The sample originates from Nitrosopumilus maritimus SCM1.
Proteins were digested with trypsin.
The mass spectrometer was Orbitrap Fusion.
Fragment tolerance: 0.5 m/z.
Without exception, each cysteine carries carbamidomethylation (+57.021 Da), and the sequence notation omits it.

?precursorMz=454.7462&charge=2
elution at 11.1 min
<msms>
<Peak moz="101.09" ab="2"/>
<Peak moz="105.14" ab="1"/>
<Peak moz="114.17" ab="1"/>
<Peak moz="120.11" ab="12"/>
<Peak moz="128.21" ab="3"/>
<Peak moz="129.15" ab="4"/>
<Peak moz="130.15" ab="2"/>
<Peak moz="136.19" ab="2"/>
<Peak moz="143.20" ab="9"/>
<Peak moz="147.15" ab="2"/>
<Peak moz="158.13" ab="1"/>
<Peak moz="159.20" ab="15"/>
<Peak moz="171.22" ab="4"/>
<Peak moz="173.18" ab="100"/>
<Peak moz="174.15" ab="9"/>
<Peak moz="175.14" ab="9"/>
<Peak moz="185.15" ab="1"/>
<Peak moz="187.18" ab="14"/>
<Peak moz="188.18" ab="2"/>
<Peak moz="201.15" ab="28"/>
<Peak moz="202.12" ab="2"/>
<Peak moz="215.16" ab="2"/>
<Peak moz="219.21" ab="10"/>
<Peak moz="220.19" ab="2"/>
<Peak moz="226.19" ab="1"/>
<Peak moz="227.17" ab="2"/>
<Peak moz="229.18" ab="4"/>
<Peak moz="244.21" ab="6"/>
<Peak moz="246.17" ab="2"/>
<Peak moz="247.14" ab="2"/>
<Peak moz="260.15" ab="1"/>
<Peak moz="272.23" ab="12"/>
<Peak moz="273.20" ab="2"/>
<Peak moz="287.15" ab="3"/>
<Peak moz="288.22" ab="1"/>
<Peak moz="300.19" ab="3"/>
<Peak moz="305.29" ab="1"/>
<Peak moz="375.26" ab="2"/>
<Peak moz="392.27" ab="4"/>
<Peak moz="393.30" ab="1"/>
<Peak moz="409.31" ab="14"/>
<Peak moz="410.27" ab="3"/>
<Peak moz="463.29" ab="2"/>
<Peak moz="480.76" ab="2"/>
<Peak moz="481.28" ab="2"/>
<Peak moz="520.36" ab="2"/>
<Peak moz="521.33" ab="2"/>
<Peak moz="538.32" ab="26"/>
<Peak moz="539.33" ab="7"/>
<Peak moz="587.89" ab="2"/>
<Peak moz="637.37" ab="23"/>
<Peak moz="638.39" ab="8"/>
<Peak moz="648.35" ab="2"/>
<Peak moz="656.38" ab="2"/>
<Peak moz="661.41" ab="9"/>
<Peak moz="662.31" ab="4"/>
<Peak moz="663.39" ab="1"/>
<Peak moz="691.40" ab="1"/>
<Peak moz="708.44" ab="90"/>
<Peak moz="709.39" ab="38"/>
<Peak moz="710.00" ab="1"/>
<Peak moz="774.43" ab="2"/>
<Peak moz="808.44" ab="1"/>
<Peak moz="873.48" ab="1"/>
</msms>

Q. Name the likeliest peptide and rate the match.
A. SIAVEYAR [near certain]

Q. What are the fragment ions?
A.
mz,ion
173.18,a2
175.14,y1
201.15,b2
229.18,y2-NH3
244.21,a3
272.23,b3
392.27,y3-NH3
393.30,y3-NH3 M+1
409.31,y3
410.27,y3 M+1
538.32,y4
539.33,y4 M+1
637.37,y5
638.39,y5 M+1
708.44,y6
709.39,y6 M+1

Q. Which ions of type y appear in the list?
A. y1, y3, y4, y5 and y6.

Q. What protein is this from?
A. Short-chain dehydrogenase/reductase SDR (Nmar_0634, A9A3A1), residues 169 to 176.